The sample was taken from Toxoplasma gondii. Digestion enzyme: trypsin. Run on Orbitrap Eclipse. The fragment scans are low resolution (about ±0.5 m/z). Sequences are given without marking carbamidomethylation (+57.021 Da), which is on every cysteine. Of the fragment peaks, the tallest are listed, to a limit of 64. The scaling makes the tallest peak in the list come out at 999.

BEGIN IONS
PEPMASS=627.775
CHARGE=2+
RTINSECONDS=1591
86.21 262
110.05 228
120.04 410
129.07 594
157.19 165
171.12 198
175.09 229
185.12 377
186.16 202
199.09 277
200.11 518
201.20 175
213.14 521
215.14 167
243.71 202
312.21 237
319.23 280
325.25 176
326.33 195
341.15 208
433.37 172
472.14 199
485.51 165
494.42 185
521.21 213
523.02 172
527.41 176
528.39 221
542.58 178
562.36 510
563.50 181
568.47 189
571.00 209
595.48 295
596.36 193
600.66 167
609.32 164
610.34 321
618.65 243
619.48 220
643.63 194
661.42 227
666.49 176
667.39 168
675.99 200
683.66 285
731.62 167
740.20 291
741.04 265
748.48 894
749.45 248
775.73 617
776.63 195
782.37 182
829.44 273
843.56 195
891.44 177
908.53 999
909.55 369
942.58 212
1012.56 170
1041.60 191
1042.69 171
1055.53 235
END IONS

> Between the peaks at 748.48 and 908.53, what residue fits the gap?
Difference 160.05, in line with cysteine (C) with carbamidomethylation (residue mass 160.03).

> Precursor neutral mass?
1253.535 Da [(m/z − 1.00728) × 2].

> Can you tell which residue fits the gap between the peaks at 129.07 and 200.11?
The gap is 71.04, which matches alanine (A), residue mass 71.04.

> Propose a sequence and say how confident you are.
AGAFCSVEEER
Posterior probability: 0.99

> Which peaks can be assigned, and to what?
[(120.04, "immonium F"), (129.07, "b2"), (157.19, "y1-18"), (175.09, "y1"), (200.11, "b3"), (319.23, "a4"), (433.37, "y3"), (528.39, "y8(2+)"), (562.36, "y4"), (563.50, "y4 isotope"), (661.42, "y5"), (748.48, "y6"), (749.45, "y6 isotope"), (891.44, "y7-17"), (908.53, "y7"), (909.55, "y7 isotope"), (1055.53, "y8")]

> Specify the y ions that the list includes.
y1, y3, y4, y5, y6, y7 and y8.

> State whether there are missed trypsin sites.
No site was missed.